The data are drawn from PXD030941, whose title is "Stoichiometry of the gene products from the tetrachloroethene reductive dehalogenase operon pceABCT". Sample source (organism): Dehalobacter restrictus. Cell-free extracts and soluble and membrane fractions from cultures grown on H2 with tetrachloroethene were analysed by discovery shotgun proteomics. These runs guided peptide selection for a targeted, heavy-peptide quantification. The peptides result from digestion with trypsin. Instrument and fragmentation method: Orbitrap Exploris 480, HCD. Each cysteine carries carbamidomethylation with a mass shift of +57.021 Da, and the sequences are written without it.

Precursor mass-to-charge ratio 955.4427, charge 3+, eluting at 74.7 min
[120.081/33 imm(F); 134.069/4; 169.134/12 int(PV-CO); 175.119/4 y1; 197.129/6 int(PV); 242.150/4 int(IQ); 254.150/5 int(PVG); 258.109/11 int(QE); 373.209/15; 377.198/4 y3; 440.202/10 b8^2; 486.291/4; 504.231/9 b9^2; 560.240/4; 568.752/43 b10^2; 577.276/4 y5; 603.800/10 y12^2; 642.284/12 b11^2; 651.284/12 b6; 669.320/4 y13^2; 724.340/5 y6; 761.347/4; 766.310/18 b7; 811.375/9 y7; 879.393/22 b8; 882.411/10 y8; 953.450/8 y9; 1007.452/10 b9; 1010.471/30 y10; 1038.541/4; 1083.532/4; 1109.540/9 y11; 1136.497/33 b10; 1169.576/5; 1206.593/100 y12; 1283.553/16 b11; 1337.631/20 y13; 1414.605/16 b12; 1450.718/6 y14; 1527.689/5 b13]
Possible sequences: {"HADNNVDIQEFMIMPVGAASFAEAMR": "high, 99%"}
PTMs: none
Share of listed intensity explained: 92%
Protein match: Enolase (eno, A0A857DMN4)
Residues: 155-180
Organism: Dehalobacter restrictus
Measured neutral mass: 2863.306 Da